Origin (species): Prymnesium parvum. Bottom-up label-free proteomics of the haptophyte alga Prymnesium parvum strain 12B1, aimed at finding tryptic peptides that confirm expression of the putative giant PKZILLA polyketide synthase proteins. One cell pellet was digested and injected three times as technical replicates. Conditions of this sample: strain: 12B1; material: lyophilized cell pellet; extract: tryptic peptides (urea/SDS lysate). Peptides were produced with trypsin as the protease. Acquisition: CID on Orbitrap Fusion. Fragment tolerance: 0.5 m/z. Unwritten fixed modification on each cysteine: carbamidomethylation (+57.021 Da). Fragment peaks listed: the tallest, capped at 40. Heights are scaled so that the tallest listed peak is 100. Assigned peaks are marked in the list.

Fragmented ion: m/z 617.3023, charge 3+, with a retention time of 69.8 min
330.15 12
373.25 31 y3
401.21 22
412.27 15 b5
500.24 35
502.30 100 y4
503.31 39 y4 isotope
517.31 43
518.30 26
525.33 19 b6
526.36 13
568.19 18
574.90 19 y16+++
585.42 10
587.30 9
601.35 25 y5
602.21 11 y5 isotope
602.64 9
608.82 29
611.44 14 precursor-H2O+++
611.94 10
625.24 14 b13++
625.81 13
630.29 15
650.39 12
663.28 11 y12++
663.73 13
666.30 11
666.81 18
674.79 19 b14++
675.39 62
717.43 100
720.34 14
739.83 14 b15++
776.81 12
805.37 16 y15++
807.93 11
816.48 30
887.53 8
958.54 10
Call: GALGLLGHGDENDVETPR
Certainty: 90%
Chemical formula: C77H124N24O29
Matched intensity: 38%
Bond coverage: 7 of 17
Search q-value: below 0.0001
From protein: Uncharacterized protein (AB1Y20_002256, A0AB34J8F7)
Position in protein: 56-73
Precursor neutral mass: 1848.885 Da